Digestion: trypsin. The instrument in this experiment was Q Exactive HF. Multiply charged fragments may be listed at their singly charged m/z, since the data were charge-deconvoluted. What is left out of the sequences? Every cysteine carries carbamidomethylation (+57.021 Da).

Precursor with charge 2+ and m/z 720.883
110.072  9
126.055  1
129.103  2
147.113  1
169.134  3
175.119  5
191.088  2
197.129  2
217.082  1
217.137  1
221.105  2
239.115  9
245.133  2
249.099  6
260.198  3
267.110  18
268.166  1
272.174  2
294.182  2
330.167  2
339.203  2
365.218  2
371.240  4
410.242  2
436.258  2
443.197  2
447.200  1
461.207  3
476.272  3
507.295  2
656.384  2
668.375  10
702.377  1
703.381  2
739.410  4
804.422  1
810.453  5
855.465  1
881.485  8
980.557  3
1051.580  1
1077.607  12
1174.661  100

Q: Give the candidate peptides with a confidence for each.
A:
1) HEPPVAAAPAEPVR (firm)

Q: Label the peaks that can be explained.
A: {"110.072": "immonium H", "169.134": "internal PV-CO", "175.119": "y1", "197.129": "internal PV", "239.115": "a2", "249.099": "b2-H2O", "267.110": "b2", "268.166": "internal PVA", "294.182": "internal PPV", "339.203": "internal PVAA", "365.218": "internal PPVA", "371.240": "y3", "410.242": "internal PVAAA", "436.258": "internal PPVAA", "507.295": "internal PPVAAA", "668.375": "y6", "739.410": "y7", "810.453": "y8", "881.485": "y9", "980.557": "y10", "1077.607": "y11", "1174.661": "y12"}

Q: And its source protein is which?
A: Phthiocerol synthesis polyketide synthase type I PpsE (ppsE1, A0ABY3YRZ8), residues 1050 to 1063.

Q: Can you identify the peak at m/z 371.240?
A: That's y3 at m/z 371.240, in other words the last 3 residues (PVR), charge 1+.

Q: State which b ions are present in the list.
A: b2.